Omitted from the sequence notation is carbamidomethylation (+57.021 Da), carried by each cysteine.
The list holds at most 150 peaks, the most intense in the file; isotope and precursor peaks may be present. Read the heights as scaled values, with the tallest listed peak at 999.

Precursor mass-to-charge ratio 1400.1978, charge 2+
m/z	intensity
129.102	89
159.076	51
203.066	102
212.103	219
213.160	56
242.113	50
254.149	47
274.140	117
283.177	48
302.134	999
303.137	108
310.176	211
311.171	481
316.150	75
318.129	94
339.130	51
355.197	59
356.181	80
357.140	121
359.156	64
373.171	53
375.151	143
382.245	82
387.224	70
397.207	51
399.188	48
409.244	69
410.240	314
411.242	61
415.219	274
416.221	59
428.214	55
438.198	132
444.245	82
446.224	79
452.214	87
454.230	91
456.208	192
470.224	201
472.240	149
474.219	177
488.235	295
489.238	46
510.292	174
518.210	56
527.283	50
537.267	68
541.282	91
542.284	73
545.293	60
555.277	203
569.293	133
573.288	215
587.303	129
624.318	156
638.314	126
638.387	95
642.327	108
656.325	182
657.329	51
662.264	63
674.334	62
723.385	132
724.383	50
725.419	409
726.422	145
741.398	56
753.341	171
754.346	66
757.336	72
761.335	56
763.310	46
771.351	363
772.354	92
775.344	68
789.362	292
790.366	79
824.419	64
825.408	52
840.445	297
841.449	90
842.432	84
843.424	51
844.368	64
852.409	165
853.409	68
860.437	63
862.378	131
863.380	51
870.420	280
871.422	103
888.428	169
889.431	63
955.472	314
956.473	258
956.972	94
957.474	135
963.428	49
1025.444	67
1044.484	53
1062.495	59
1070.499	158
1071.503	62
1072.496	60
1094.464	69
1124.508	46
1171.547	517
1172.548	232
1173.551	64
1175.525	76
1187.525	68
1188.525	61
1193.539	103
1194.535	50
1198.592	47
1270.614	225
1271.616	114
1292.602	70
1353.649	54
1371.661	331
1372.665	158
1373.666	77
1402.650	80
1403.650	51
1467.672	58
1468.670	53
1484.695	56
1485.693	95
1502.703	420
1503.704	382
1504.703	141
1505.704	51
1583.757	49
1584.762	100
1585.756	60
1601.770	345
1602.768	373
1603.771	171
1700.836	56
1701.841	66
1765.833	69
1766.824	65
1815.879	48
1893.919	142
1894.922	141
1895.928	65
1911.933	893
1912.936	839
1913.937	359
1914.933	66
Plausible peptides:
1) SDVLGTTDVPNVVMTVTDDDSKTVYK, probability 90%
Mods: none; Mass error: +10.0 ppm; Matched intensity: 72%; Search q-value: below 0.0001; Measured neutral mass: 2798.381 Da; Order taken from the database: S1-D2, P10-N11, Y25-K26
Identified fragments: y1-H2O 129.102, GT internal 159.076, b2 203.066, PN internal 212.103, VL internal 213.160, a3 274.140, b3 302.134, b3 iso1 303.137, y2 310.176, VPN internal 311.171, TDV internal 316.150, TTD internal 318.129, GTTD internal 375.151, a4 387.224, b4-H2O 397.207, y3 409.244, VPNV internal 410.240, VPNV internal iso1 411.242, b4 415.219, b4 iso1 416.221, a5 444.245, b5-H2O 454.230, b5 472.240, y4 510.292, PNVVM internal 541.282, a6 545.293, b6-H2O 555.277, b6 573.288, y5 638.387, PNVVMT internal 642.327, b7-H2O 656.325, b7-H2O iso1 657.329, b7 674.334, y6 725.419, y6 iso1 726.422, b8-H2O 771.351, b8-H2O iso1 772.354, b8 789.362, b8 iso1 790.366, y7 840.445, y7 iso1 841.449, a9 860.437, b9-H2O 870.420, b9-H2O iso1 871.422, b9 888.428, b9 iso1 889.431, y8 955.472, y8 iso1 956.473, y8 iso2 957.474, y9 1070.499, y9 iso1 1071.503, y10 1171.547, y10 iso1 1172.548, y10 iso2 1173.551, b12 1198.592, y11 1270.614, y11 iso1 1271.616, y12-H2O 1353.649, y12 1371.661, y12 iso1 1372.665, y12 iso2 1373.666, y13-H2O 1484.695, y13-H2O iso1 1485.693, y13 1502.703, y13 iso1 1503.704, y13 iso2 1504.703, y13 iso3 1505.704, y14-H2O 1583.757, y14 1601.770, y14 iso1 1602.768, y14 iso2 1603.771, y15 1700.836, y15 iso1 1701.841, y17-H2O 1893.919, y17-H2O iso1 1894.922, y17-H2O iso2 1895.928, y17 1911.933, y17 iso1 1912.936, y17 iso2 1913.937, y17 iso3 1914.933

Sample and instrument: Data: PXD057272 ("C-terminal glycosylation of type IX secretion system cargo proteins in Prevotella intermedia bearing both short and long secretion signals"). This sample is of Prevotella intermedia ATCC 25611 = DSM 20706 origin. Protease: trypsin. Note that the instrument was Orbitrap Fusion Lumos.